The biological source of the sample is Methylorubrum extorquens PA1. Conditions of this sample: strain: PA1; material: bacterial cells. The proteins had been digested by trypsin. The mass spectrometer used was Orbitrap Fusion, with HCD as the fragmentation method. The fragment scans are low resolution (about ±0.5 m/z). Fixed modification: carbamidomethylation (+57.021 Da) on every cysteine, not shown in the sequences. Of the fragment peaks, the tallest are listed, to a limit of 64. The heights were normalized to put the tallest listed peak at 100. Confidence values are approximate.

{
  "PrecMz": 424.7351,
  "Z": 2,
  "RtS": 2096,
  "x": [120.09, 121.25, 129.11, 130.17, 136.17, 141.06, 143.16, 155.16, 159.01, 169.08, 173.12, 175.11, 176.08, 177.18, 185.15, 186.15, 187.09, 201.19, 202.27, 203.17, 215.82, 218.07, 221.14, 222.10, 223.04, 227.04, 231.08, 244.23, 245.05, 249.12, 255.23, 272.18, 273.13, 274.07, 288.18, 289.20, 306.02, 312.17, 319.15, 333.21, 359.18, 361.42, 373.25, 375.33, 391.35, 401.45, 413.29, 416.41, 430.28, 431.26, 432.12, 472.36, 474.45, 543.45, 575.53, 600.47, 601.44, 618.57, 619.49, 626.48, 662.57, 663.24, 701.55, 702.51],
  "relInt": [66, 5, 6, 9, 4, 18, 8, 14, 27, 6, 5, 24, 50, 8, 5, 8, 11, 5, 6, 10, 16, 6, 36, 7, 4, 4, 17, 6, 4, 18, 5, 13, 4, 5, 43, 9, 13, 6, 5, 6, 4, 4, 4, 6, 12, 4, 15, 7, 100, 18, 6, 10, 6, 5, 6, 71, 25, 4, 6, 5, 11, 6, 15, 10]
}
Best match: FTGLPASR
Posterior probability: 99%
Other candidates: none
Mods: none
Theoretical neutral mass: 847.4552 Da
Mass error: +0.5 ppm
Cleavages seen: 6 of 7
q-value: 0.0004
Organism: Methylorubrum extorquens
Residues the ladder does not order: A6-S7
Peaks accounted for:
y4 430.28
y6 600.47
b3-H2O 288.18
a2 221.14
y6 isotope 601.44
y1 175.11
b2 249.12
y4 isotope 431.26
b2-H2O 231.08
y4++ 215.82
y4-NH3 413.29
y7 701.55
b3 306.02
y5++ 272.18
y2-H2O 244.23
y3 333.21
y5 543.45